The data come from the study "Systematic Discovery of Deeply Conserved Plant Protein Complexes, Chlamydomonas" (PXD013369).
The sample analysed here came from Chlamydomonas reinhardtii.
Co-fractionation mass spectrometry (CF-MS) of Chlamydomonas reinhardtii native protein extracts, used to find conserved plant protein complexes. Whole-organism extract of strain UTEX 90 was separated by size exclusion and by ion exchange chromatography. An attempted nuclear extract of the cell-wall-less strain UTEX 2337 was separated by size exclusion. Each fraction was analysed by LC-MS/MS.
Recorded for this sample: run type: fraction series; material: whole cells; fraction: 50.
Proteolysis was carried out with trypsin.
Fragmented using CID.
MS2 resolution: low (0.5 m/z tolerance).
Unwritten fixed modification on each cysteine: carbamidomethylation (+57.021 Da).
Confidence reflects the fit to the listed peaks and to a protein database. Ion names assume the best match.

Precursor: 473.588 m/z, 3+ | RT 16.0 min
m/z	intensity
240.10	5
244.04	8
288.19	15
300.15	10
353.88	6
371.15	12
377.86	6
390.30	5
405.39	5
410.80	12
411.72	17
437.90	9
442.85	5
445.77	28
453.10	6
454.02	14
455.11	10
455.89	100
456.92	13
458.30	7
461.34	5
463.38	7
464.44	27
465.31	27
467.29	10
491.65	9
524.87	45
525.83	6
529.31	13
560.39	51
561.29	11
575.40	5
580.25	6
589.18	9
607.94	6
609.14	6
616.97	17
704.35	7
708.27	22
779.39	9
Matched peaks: 300.15 -> b3, 371.15 -> b4, 377.86 -> b8++, 411.72 -> y12+++, 445.77 -> y8++ or b10-H2O++, 458.30 -> b5, 524.87 -> y10++, 529.31 -> b6, 560.39 -> y11++, 607.94 -> y12-H2O++, 616.97 -> y12++
Possible identities:
- DALASAPKPGQAHR (0.99)
Modifications: none; Chemical formula: C60H99N21O19; Calculated mass: 1417.7426 Da; Bond coverage: 6 of 13